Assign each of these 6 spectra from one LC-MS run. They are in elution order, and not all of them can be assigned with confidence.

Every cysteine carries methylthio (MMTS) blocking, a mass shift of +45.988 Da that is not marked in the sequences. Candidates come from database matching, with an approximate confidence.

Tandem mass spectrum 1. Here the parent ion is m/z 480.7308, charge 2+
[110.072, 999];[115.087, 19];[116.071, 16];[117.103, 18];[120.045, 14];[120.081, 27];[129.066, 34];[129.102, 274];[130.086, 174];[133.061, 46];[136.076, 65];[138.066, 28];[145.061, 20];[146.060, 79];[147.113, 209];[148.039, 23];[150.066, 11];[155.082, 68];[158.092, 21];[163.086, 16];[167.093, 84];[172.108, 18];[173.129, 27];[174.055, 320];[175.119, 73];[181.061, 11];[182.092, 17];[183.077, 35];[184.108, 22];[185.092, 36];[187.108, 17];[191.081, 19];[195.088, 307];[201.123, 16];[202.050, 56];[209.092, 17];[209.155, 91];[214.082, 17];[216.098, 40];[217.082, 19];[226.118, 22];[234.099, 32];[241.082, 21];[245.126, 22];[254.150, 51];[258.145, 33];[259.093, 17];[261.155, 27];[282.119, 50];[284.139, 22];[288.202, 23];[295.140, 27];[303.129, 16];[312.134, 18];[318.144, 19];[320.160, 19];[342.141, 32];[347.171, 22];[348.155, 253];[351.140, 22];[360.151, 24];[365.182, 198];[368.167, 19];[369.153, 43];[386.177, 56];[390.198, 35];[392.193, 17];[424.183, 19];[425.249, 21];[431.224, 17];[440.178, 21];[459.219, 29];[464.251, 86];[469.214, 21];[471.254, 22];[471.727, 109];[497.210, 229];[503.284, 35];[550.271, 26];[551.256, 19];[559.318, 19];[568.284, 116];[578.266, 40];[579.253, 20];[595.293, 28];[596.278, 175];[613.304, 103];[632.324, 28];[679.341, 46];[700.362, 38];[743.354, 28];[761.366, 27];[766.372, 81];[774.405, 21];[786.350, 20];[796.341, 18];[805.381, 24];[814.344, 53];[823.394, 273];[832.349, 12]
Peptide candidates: {"HGSSQVW[Dioxidation]K": "good, 90%"}
Modified residues: dioxidation on W7
Monoisotopic mass: 959.4461 Da
Matched intensity: 64%
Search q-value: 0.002
Ion assignments: 110.072 imm(H), 129.102 y1-H2O+, 130.086 y1-NH3+, 145.061 int GS, 147.113 y1+, 167.093 a2+, 195.088 b2+, 216.098 int SQ, 282.119 b3+, 303.129 int SSQ, 318.144 int VW[Dioxidation], 347.171 y2-H2O+, 348.155 y2-NH3+, 351.140 b4-H2O+, 360.151 int GSSQ, 365.182 y2+, 369.153 b4+, 464.251 y3+, 469.214 a5+, 471.727 precursor-H2O++, 497.210 b5+, 568.284 a6+, 578.266 b6-H2O+, 579.253 b6-NH3+, 596.278 b6+, 679.341 y5+, 766.372 y6+, 786.350 a7+, 796.341 b7-H2O+, 805.381 y7-H2O+, 814.344 b7+, 823.394 y7+

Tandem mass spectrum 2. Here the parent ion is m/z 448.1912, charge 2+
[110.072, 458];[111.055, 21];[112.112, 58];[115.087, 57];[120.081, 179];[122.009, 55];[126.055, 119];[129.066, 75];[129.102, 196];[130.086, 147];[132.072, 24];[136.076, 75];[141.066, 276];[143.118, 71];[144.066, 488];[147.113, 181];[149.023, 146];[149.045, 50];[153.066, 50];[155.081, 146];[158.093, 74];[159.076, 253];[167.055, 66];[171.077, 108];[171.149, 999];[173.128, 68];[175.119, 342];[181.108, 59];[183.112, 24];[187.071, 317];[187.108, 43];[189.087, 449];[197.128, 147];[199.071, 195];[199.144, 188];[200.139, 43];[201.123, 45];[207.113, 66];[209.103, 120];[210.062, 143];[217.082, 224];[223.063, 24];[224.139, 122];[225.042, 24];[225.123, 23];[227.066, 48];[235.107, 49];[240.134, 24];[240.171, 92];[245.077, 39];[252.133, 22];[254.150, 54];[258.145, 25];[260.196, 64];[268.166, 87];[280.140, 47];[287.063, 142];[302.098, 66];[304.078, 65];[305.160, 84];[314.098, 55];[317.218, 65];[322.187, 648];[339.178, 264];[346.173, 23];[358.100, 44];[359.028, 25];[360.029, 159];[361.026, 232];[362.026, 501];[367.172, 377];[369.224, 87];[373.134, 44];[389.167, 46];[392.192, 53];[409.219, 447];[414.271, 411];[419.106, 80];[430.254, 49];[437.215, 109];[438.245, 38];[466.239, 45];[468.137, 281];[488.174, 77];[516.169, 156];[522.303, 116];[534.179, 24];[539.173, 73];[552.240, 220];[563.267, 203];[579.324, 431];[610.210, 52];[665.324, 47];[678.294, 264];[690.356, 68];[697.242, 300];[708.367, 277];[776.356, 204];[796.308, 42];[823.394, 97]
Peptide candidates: {"DTDCPGIK as its M+1 isotope": "firm, 99%"}
Modified residues: only the fixed ones
Monoisotopic mass: 893.3623 Da
Matched intensity: 17%
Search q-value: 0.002
Ion assignments: 129.102 y1-H2O+, 130.086 y1-NH3+, 147.113 y1+, 189.087 a2+, 199.071 b2-H2O+, 217.082 b2+, 260.196 y2+, 314.098 b3-H2O+, 317.218 y3+, 414.271 y4+, 563.267 y5+, 678.294 y6+

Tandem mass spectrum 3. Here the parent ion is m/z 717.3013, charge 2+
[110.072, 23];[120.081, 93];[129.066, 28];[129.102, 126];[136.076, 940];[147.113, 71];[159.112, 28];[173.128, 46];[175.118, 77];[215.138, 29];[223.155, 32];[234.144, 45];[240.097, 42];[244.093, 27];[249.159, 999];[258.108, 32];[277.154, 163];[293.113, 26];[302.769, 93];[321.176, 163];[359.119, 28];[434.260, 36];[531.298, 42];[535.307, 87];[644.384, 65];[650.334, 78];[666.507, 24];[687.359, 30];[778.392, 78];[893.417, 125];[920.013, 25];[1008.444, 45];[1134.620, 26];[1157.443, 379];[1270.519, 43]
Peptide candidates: {"YICDN[Deamidated]QDTISSK": "firm, 98%"}
Modified residues: deamidation on N5
Monoisotopic mass: 1432.5850 Da
Matched intensity: 83%
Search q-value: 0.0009
Ion assignments: 129.102 y1-H2O+, 136.076 imm(Y), 147.113 y1+, 215.138 int TI, 234.144 y2+, 244.093 int N[Deamidated]Q, 249.159 a2+, 277.154 b2+, 321.176 y3+, 359.119 int DN[Deamidated]Q, 434.260 y4+, 535.307 y5+, 650.334 y6+, 778.392 y7+, 893.417 y8+, 1008.444 y9+, 1157.443 y10+, 1270.519 y11+

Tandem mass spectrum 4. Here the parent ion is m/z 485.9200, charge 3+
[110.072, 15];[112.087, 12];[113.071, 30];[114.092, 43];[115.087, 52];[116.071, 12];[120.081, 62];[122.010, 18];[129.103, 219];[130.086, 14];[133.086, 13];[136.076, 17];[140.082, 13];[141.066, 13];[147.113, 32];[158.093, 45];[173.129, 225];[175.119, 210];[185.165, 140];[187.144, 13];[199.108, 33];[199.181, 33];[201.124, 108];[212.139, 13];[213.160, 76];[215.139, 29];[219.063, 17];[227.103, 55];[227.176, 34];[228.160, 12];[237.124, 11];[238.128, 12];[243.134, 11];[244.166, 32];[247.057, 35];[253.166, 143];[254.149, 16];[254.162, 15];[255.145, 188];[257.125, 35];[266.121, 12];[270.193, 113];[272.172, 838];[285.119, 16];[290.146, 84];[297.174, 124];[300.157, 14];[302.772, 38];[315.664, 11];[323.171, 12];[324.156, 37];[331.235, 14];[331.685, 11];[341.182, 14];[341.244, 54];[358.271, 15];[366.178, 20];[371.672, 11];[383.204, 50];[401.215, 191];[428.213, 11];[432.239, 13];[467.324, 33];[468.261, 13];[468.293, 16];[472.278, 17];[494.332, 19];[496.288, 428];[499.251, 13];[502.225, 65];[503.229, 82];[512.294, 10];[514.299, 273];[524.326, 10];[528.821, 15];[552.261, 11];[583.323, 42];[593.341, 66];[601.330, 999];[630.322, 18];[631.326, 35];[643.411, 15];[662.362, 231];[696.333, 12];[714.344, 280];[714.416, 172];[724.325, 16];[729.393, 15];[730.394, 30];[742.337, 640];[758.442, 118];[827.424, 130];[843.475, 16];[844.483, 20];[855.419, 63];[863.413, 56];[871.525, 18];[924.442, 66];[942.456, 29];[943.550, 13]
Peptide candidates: {"LRPEPCISLEPR": "firm, 99%"}
Modified residues: only the fixed ones
Monoisotopic mass: 1454.7374 Da
Matched intensity: 73%
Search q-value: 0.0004
Ion assignments: 112.087 imm(R-NH3), 158.093 y1-NH3+, 173.129 int IS-CO, 175.119 y1+, 199.108 int PE-CO, 201.124 int IS, 215.139 int LE-CO, 219.063 int PC-CO, 227.103 int PE, 243.134 int LE, 247.057 int PC, 253.166 b2-NH3+, 254.162 y2-H2O+, 255.145 y2-NH3+, 270.193 b2+, 272.172 y2+, 297.174 b5++, 324.156 int PEP, 371.672 b6++, 383.204 y3-H2O+, 401.215 y3+, 428.213 b7++, 468.293 a4+, 496.288 b4+, 514.299 y4+, 583.323 y5-H2O+, 593.341 b5+, 601.330 y5+, 714.344 a6+, 714.416 y6+, 724.325 b6-H2O+, 742.337 b6+, 827.424 a7+, 855.419 b7+, 863.413 y7+, 924.442 b8-H2O+, 942.456 b8+

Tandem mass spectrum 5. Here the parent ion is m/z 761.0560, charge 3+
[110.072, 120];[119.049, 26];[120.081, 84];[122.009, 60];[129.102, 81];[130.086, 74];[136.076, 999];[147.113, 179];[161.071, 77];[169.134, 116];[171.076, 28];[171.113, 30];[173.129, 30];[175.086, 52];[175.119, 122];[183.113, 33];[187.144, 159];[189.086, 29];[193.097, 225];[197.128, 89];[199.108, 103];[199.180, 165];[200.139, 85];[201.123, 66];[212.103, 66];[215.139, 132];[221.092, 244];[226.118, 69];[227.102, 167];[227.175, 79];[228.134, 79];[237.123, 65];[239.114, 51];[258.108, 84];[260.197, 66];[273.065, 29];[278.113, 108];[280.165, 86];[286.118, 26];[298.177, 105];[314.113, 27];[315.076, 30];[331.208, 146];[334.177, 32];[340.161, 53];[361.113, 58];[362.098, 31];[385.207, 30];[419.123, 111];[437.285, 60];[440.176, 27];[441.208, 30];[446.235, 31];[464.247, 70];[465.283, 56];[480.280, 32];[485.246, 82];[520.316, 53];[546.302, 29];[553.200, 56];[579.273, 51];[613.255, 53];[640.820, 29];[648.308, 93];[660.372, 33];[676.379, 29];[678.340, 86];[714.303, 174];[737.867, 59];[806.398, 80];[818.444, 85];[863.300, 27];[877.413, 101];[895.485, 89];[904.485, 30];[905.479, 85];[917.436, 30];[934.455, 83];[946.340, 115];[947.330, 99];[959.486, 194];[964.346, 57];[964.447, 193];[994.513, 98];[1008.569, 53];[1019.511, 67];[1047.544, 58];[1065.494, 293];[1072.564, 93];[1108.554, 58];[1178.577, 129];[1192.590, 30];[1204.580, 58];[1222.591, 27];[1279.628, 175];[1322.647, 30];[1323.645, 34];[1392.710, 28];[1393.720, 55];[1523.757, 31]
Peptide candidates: {"IITHPNFNGNTLDND[Dehydrated]IM[Oxidation]LIK": "tentative, 45%", "IITHPNFNGNTLD[Dehydrated]NDIM[Oxidation]LIK": "tentative, 45%"}
The fragments leave the site open.
Ion assignments (top candidate): 110.072 imm(H), 120.081 imm(F), 129.102 y1-H2O+, 130.086 y1-NH3+, 147.113 y1+, 187.144 y3++, 199.180 a2+, 227.175 b2+, 260.197 y2+, 437.285 a4+, 465.283 b4+, 520.316 y4+, 676.379 b6+, 895.485 y8-CH4SO+, 959.486 y8+, 994.513 b9+, 1008.569 y9-CH4SO+, 1072.564 y9+, 1108.554 b10+

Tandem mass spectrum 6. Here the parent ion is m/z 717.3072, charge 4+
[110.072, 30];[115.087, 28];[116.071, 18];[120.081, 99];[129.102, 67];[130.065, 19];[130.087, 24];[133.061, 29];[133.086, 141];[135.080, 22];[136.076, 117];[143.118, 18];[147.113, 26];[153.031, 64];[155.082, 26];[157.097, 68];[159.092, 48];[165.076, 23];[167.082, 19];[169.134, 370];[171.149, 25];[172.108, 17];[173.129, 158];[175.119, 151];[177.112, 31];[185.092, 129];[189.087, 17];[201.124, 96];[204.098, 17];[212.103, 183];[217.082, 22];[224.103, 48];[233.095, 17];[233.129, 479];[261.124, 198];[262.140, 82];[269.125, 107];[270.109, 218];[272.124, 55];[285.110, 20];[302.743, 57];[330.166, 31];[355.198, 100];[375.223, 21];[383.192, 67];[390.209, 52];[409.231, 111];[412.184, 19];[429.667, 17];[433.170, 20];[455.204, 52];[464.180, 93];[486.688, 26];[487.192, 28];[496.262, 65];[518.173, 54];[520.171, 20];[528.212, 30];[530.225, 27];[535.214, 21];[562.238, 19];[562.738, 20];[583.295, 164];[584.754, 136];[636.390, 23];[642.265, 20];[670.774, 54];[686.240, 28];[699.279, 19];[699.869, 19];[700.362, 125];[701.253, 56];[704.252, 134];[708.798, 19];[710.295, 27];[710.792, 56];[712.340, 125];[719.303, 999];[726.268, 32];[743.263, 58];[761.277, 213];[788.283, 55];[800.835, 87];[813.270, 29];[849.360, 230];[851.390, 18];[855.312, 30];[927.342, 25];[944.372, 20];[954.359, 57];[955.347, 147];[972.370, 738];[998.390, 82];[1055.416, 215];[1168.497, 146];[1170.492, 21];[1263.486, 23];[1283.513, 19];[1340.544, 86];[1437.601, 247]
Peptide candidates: {"SPSPCWGPNPVPYPGDLGCHESSPHR as its M+1 isotope": "firm, 98%"}
Modified residues: only the fixed ones
Monoisotopic mass: 2864.1927 Da
Matched intensity: 73%
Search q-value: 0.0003
Ion assignments: 110.072 imm(H), 136.076 imm(Y), 155.082 int GP, 157.097 a2+, 159.092 imm(W), 167.082 b2-H2O+, 175.119 y1+, 185.092 b2+, 189.087 int ES-CO, 212.103 int PN, 217.082 int ES, 233.129 int PY-CO, 261.124 int PY, 269.125 int GPN, 270.109 int PGD, 272.124 b3+, 383.192 int PGDL, 409.231 y3+, 433.170 int YPGD, 455.204 int WGPN, 496.262 y4+, 518.173 b5+, 520.171 int SPCW, 528.212 y9++, 530.225 int PYPGD, 583.295 y5+, 584.754 y10++, 642.265 y11++, 670.774 y12++, 686.240 b6-H2O+, 701.253 int PCWGPN, 704.252 b6+, 710.295 y13-H2O++, 710.792 y13-NH3++, 712.340 y6+, 719.303 y13++, 743.263 b7-H2O+, 761.277 b7+, 800.835 y14++, 849.360 y15++, 944.372 a9+, 954.359 b9-H2O+, 955.347 b9-NH3+, 972.370 b9+, 998.390 y8+, 1055.416 y9+, 1168.497 b11+, 1283.513 y11+, 1340.544 y12+, 1437.601 y13+

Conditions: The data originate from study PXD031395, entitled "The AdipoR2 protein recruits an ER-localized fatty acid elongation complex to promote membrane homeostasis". Organisms in this study: Caenorhabditis elegans and Homo sapiens. Sample conditions: strain: HEK293; material: cells; genotype: HA::AdipoR2 stable expression; extract: anti-HA immunoprecipitate; method: Q Exactive HF, HCD. Protein cleavage by trypsin. Fragmented by HCD.